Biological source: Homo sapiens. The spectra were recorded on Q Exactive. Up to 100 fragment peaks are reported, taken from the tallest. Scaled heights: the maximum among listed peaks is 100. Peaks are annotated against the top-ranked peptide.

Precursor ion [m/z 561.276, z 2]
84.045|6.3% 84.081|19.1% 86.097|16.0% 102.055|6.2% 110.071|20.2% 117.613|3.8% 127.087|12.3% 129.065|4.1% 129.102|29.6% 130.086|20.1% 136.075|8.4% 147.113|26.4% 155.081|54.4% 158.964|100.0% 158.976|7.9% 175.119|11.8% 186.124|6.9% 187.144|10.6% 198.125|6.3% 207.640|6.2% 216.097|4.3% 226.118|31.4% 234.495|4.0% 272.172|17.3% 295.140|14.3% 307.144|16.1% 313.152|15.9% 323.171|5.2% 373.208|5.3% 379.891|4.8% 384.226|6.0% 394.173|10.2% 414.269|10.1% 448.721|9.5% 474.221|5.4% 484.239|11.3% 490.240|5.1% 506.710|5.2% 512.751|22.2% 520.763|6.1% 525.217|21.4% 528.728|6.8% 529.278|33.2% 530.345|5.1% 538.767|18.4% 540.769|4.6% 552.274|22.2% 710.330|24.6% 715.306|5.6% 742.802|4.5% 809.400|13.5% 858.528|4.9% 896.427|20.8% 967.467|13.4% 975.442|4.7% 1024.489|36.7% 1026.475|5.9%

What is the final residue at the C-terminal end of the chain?
Arginine, R.

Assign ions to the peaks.
175.119 → y1
710.330 → y6
809.400 → y7
896.427 → y8
448.721 → y8^2+
967.467 → y9
484.239 → y9^2+
155.081 → b2
226.118 → b3
313.152 → b4
295.140 → b4-H2O
127.087 → a2
198.125 → a3
529.278 → precursor-CH4SO^2+
552.274 → precursor-H2O^2+

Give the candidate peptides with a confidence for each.
GPASVGFSPM[Oxidation]R
Estimated confidence: 98%

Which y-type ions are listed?
y1, y6, y7, y8 and y9.

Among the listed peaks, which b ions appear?
b2, b3 and b4.

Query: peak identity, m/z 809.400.
Identity of m/z 809.400: y7 - the last 7 residues (VGFSPMR), charge 1+.